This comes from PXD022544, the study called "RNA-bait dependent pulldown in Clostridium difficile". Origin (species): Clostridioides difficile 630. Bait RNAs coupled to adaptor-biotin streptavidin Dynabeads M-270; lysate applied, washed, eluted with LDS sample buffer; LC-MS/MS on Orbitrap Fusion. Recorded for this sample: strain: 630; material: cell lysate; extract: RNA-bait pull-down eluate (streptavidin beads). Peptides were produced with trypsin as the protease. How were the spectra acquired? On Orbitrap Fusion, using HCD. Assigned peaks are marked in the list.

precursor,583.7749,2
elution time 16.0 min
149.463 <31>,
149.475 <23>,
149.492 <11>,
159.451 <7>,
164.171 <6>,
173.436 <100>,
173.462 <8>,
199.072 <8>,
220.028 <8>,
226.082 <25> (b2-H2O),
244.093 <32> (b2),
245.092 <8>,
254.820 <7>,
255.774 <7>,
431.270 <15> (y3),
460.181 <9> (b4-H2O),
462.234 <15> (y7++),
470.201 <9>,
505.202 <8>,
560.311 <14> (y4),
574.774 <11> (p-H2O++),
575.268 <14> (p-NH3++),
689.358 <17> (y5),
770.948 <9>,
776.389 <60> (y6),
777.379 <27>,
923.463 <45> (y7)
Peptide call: ENFSEEQRK
Confidence: near certain, 99%
Other possibilities: -
Modified residues: none; Chemical formula: C48H75N15O19; Error: -1.0 ppm; Matched intensity: 48%; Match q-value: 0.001; Species: Clostridioides difficile